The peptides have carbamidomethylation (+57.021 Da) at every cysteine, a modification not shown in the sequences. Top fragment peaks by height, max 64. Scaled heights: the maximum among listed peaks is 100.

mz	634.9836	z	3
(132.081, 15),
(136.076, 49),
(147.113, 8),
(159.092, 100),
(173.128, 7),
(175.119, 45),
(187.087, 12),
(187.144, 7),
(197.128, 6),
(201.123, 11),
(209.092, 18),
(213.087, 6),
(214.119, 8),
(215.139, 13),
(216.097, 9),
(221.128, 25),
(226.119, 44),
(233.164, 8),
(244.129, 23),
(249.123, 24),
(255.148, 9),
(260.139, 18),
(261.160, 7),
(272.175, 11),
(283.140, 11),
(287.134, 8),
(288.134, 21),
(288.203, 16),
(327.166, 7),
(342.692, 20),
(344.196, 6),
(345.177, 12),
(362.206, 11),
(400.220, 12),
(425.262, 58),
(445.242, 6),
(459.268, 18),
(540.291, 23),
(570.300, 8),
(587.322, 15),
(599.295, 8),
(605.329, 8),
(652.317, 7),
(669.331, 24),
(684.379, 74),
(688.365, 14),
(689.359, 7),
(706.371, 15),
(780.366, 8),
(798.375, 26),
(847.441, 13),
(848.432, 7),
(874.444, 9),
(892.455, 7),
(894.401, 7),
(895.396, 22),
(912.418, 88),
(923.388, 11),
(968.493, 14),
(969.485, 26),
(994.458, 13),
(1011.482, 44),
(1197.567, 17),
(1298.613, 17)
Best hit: DKTFLTWVNEEDHLR (99%)
Mods: none
Chemical formula: C85H127N23O27
Theoretical neutral mass: 1901.9272 Da
Mass error: +0.9 ppm
Intensity explained: 67%
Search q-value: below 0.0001
Measured neutral mass: 1901.929 Da
Order taken from the database: D1-K2, F4-L5
Peak assignments: imm. W (159.092), y1 (175.119), LT-CO internal (187.144), LT-H2O internal (197.128), VN internal (214.119), LT internal (215.139), TF-CO internal (221.128), b2-H2O (226.119), FL-CO internal (233.164), b2 (244.129), TF internal (249.123), TW-CO internal (260.139), FL internal (261.160), TW internal (288.134), y2 (288.203), b3-H2O (327.166), TFL-H2O internal (344.196), b3 (345.177), TFL internal (362.206), y3 (425.262), y4 (540.291), b5-H2O (587.322), b5 (605.329), y5 (669.331), b6-H2O (688.365), b6 (706.371), y6-H2O (780.366), y6 (798.375), b7-H2O (874.444), b7 (892.455), y7-H2O (894.401), y7-NH3 (895.396), y7 (912.418), y8-NH3 (994.458), y8 (1011.482), y9 (1197.567), y10 (1298.613)
Probably co-isolated: ISQAIKDLWYPQIGNR (3+), giving b2 (201.123), b4 (400.220), y4 (459.268), y6 (684.379), y7 (847.441)

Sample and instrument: Sample: Dreissena polymorpha. The proteins underwent trypsin digestion. The mass spectrometer used for acquisition was Q Exactive.